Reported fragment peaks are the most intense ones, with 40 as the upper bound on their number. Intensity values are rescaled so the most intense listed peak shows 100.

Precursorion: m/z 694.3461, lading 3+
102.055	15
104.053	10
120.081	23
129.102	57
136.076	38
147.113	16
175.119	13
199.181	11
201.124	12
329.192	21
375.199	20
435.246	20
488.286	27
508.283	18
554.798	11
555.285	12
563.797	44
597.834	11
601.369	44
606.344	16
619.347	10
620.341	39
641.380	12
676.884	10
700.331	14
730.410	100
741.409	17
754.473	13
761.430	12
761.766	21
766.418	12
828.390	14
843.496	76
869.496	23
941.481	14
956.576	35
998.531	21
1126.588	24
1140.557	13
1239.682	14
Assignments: {"y(1)+ +K": 147.11, "y(5)+": 700.33, "y(6)+ +Q": 828.39, "y(7)+ +L": 941.48, "b(5)+": 619.35, "b(6)+ +F": 766.42, "b(10)+": 1140.56, "y(1)-H2O+": 129.10, "b(6)-NH3++": 375.20, "E immonium": 102.06, "F immonium": 120.08, "Y immonium": 136.08}
Proposed peptide: KVLDYFSGTELQNYFEK (0.90)
Molecular formula: C97H141N21O30; Monoisotopic mass: 2080.0153 Da; Explained intensity: 26%; Taxon: Methanococcus maripaludis; Stretches of unproven order: K1-Y5, S7-E10, N13-E16
Apparently also in the isolation window: KRINEIDEQLIELIAER (3+), giving y(1)+ 175.12, y(4)+ 488.29, y(5)+ 601.37, y(6)+ 730.41, y(7)+ 843.50, y(8)+ 956.58, b(8)+ 998.53, b(9)+ 1126.59

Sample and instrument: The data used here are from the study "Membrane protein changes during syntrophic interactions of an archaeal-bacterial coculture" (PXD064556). The study covers Nitratidesulfovibrio vulgaris str. Hildenborough and Methanococcus maripaludis S2. Sample conditions: treatment: monoculture; material: whole cells; medium: CCMA medium, anaerobic, 37 °C; time: stationary phase. The protein sample was treated with trypsin for digestion. Spectra were recorded on Orbitrap Exploris 480 using HCD fragmentation.